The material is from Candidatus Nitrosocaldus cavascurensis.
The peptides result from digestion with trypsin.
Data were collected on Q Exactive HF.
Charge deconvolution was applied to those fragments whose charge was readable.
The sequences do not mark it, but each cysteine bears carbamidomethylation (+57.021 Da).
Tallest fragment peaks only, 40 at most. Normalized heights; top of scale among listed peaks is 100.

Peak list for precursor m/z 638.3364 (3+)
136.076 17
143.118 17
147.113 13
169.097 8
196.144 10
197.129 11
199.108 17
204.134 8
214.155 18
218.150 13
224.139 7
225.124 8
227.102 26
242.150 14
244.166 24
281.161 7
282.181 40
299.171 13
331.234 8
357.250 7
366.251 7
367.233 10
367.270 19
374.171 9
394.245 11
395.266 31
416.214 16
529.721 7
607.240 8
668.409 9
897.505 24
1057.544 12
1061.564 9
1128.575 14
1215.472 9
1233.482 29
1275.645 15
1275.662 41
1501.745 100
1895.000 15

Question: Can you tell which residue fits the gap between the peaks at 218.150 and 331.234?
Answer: The observed gap, 113.084, agrees with the residue mass of leucine or isoleucine (L/I), 113.084.

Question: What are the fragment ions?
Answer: y1 = 147.113, internal-PE-CO = 199.108, a2 = 214.155, y2 = 218.150, b2-H2O = 224.139, b2-NH3 = 225.124, internal-PE = 227.102, b2 = 242.150, b3-H2O = 281.161, b3 = 299.171, y3 = 331.234, internal-PEF = 374.171, b4-H2O = 394.245, y6 = 668.409, y9 = 1057.544, y10 = 1128.575, y11 = 1275.645, y13 = 1501.745

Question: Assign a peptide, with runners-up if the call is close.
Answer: QLGIPEFACTQHSILAK, probability 0.99

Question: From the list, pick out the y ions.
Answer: y1, y2, y3, y6, y9, y10, y11 and y13.